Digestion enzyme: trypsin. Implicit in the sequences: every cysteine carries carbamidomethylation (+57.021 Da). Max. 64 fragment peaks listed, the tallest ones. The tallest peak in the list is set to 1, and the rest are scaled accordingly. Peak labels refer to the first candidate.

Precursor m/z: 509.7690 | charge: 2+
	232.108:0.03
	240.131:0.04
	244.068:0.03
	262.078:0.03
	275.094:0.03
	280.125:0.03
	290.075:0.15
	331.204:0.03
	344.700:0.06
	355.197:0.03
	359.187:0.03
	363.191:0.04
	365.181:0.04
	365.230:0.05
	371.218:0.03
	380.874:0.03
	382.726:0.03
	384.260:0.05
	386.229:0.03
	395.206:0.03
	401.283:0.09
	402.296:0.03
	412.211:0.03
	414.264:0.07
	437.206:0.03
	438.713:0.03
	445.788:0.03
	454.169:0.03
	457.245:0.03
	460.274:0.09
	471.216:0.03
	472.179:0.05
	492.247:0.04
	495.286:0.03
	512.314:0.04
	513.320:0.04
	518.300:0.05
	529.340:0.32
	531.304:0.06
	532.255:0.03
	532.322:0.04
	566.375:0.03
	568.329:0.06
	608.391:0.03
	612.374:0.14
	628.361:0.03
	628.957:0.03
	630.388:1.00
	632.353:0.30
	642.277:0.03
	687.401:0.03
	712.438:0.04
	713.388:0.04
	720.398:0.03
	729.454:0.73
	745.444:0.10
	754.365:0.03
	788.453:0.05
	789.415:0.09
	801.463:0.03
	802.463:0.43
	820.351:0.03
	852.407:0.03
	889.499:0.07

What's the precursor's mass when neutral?
By the relation M = (m/z − 1.00728) × 2, M is 1017.523 Da.

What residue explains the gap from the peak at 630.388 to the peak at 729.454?
Taking the difference yields 99.066, in agreement with valine (V), residue mass 99.068.

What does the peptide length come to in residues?
It contains 8 residues.

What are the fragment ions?
y5 at 630.388 | y6 at 729.454 | y4 at 529.340 | b2 at 290.075 | y5-H2O at 612.374 | y3 at 401.283 | b4-H2O at 472.179 | y6++ at 365.230 | y3-NH3 at 384.260 | y4-NH3 at 512.314

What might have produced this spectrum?
ECVTQIIR
Probability correct: 99%
Alternative assignments: nothing close

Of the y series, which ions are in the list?
y3, y4, y5 and y6.